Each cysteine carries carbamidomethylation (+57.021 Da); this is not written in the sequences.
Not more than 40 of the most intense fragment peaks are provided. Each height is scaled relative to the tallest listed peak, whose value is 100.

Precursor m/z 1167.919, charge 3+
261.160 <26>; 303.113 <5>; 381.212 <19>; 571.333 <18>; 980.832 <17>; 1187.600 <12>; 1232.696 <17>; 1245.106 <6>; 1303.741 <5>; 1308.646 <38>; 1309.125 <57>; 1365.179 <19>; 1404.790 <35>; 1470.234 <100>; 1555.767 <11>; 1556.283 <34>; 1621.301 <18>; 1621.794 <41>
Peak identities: [(1470.234, "y25²⁺"), (1621.794, "y14-H2O"), (1308.646, "y22²⁺"), (261.160, "b2"), (1365.179, "y23²⁺"), (571.333, "y6"), (1621.301, "y28²⁺"), (1555.767, "y27²⁺"), (303.113, "int. MGN")]
Top hit: FIMGNPLIQDTFNTNRWDYLYSLQPGGGKR
Probability correct: 20%
Competing matches: FIMGNPLLQDTFNTNRWDYLYSLQPGGGKR (prob. 20%); FIMGNPLLQDTFNTNRWDYLYSIQPGGGKR (prob. 20%)
These differ only by I and L, which have the same mass.
Observed mass: 3500.735 Da

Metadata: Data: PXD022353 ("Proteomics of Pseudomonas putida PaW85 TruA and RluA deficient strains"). Material from Pseudomonas putida KT2440 was analysed. Experimental condition: strain: PaW85 (KT2440 isogenic); material: whole cells; genotype: truA deletion; medium: M9 glucose + casamino acids; time: mid-log phase. The protease here was trypsin. The instrument in this experiment was LTQ Orbitrap XL.